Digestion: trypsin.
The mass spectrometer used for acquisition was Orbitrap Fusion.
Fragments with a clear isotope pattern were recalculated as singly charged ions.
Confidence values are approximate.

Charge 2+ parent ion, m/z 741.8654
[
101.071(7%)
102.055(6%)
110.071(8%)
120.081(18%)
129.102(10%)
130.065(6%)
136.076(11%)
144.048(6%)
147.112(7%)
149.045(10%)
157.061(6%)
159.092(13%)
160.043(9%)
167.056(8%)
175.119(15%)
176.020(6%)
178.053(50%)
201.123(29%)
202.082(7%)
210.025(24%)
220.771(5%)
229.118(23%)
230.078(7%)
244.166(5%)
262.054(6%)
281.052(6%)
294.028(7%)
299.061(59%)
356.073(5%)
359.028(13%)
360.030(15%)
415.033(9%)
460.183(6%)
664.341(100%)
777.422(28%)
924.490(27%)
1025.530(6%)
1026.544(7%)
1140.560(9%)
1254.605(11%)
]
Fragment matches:
m/z 175.119: y1 +R
m/z 664.341: y5
m/z 777.422: y6 +L
m/z 924.490: y7 +F
m/z 1025.530: y8 +T
m/z 1140.560: y9 +D
m/z 1254.605: y10 +N
m/z 229.118: b2 +VE
m/z 201.123: a2
m/z 202.082: internal ND-28
m/z 230.078: internal ND
m/z 101.071: immonium Q
m/z 102.055: immonium E
m/z 120.081: immonium F
m/z 136.076: immonium Y
Match: VENDTFLPQTYR (prob. 0.99)
Molecular formula: C66H99N17O22; Calculated monoisotopic mass: 1481.7151 Da; Mass error: +0.8 ppm; Bonds covered: 7 of 11; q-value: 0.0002; Stretches of unproven order: V1-E2, P8-Y11